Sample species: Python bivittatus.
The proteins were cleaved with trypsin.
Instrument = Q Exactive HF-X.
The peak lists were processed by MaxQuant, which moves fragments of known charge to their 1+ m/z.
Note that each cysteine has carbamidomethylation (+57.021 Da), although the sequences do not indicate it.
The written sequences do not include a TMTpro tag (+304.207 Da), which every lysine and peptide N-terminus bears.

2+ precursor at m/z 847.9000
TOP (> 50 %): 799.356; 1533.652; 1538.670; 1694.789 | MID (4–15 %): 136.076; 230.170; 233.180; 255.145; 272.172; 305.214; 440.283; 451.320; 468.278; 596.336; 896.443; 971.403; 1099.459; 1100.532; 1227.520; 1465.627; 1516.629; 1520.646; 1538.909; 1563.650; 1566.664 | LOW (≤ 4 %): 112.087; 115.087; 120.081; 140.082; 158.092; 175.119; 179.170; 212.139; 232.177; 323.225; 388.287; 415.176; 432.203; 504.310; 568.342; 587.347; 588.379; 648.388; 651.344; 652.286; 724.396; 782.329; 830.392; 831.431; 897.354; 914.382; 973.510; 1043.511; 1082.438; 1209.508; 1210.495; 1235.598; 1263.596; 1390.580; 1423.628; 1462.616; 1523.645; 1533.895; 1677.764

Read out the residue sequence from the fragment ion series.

At charge 2+, a precursor m/z of 847.9000 gives a neutral mass of 1693.785 Da.

y series from the C-terminal end, starting value H2O + H+ (19.018):
y1 175.119: +156.101 = R
y2 272.172: +97.053 = P
y3 432.203: +160.031 = C(+57.02)
y5 652.286: +220.083 = perhaps G + Y (order unknown)
y6 799.356: +147.070 = F
y7 914.382: +115.026 = D
y8 971.403: +57.021 = G
y9 1099.459: +128.056 = Q
y10 1227.520: +128.061 = Q
Delta mass, final y ion to intact peptide (MH+): 467.27 = Y with the terminal +304.21

b ions read from the N-terminal end; the starting point is a proton (1.007):
b1 468.278: +467.271 = Y with the terminal +304.21
b2 596.336: +128.058 = Q
b3 724.396: +128.060 = Q
b5 896.443: +172.047 = perhaps D + G (order unknown)
b6 1043.511: +147.068 = F
b7 1100.532: +57.021 = G
b8 1263.596: +163.064 = Y
b9 1423.628: +160.032 = C(+57.02)
Taking water and the last b ion from MH+ leaves 253.15 = perhaps P + R (order unknown)

The peptide comes out as YQQGDFGYCPR, calculated mass 1693.784 Da.

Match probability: 99%
Interpreted peaks:
immonium R-NH3 112.087
immonium F 120.081
immonium Y 136.076
y1-NH3 158.092
y1 175.119
y2-NH3 255.145
y2 272.172
tag ion 305.214
y3-NH3 415.176
y3 432.203
a1 440.283
b1 468.278
a2 568.342
b2 596.336
y5 652.286
b3 724.396
y6-NH3 782.329
y6 799.356
b5 896.443
y7-NH3 897.354
y7 914.382
y8 971.403
b6 1043.511
y9-NH3 1082.438
y9 1099.459
b7 1100.532
y10-H2O 1209.508
y10-NH3 1210.495
y10 1227.520
a8 1235.598
b8 1263.596
b9 1423.628
prec 1694.789